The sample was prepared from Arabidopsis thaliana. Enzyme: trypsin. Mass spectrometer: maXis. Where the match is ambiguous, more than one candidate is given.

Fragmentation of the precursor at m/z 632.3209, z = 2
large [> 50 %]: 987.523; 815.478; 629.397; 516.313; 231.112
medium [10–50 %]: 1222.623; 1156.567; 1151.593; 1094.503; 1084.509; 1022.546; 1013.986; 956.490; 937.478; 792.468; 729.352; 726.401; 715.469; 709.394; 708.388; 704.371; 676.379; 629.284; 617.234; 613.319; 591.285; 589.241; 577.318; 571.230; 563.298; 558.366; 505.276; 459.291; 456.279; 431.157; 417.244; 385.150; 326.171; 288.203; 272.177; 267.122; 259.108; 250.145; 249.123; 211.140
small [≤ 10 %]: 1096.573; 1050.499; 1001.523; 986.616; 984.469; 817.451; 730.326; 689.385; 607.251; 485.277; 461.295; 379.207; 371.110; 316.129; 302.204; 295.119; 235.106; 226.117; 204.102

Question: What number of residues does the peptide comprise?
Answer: It has 10 residues.

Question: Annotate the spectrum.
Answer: a2 (249.12); b2-H2O (259.11); y2 (288.20); b3-H2O (316.13); y3 (417.24); b4-H2O (431.16); y4 (516.31); b5-H2O (617.23); y5 (629.40); y6 (815.48); y8 (987.52)

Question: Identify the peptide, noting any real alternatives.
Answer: EFGDWLVEIR
Est. probability: 0.99

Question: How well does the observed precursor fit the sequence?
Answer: Calculated m/z 632.3220 implies an error of -1.8 ppm.

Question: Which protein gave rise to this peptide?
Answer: Exocyst complex component SEC15B (SEC15B, F4JHH5), residues 208 to 217; number of other genes with the same peptide: 2.

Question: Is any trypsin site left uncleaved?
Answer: No site was missed.

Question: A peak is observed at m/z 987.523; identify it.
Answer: Peak m/z 987.523 -> y8: the last 8 residues (GDWLVEIR), charge 1+.